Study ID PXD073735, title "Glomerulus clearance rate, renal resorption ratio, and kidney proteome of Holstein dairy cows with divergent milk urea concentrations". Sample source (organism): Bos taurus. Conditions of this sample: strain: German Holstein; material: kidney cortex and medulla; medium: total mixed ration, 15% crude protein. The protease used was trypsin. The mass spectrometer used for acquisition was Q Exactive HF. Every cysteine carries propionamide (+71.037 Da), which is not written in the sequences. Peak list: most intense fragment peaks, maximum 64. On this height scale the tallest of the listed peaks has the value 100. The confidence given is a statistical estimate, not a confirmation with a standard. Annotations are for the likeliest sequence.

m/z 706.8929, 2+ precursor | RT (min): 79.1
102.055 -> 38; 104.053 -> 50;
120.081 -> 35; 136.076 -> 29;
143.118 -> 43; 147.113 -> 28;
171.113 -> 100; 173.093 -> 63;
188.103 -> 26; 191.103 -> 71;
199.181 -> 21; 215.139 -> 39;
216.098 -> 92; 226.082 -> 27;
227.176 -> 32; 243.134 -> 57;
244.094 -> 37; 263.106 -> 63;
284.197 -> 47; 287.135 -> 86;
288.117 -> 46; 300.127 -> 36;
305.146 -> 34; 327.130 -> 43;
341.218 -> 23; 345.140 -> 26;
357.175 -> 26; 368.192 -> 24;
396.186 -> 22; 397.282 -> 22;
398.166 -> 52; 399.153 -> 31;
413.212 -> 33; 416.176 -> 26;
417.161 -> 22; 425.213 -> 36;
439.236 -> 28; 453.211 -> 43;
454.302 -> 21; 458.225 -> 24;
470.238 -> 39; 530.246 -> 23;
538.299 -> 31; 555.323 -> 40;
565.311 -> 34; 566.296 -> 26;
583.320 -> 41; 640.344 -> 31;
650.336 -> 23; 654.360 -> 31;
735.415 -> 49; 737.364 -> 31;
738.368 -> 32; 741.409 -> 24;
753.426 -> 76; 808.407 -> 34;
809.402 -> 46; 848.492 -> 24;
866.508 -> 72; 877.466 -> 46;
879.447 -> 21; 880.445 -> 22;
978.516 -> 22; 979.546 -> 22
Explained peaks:
Imm-E: 102.055
a2: 143.118
b2: 171.113
y2-H2O: 173.093
int. NT-CO: 188.103
y2: 191.103
int. II-CO: 199.181
int. IE-CO: 215.139
int. NT: 216.098
int. EN-H2O: 226.082
int. II: 227.176
int. IE: 243.134
int. EN: 244.094
int. IAV: 284.197
y3-H2O: 287.135
y3-NH3: 288.117
y3: 305.146
int. ENT-H2O: 327.130
int. GIAV: 341.218
int. ENT: 345.140
int. IEN: 357.175
b5-NH3: 396.186
int. IAVI: 397.282
b5: 413.212
y4-H2O: 416.176
y4-NH3: 417.161
b6-NH3: 453.211
int. IENT: 458.225
b6: 470.238
y5-NH3: 530.246
a7: 555.323
b7-H2O: 565.311
b7-NH3: 566.296
b7: 583.320
b8: 654.360
b9-H2O: 735.415
y7-H2O: 741.409
b9: 753.426
b10-H2O: 848.492
b10: 866.508
Proposed sequence: IGGGQGIAVIIENTA
Reliability: very high
Runners-up: none
Mods: none; Formula: C61H105N17O21; Mass error: +2.9 ppm; Explained intensity: 68%; Cleavages seen: 9 of 14; Protein: 3-ketoacyl-CoA thiolase, mitochondrial (ACAA2, Q3T0R7); Species: Bos taurus; Order taken from the database: I1-G2, G3-Q5, I11-E12, T14-A15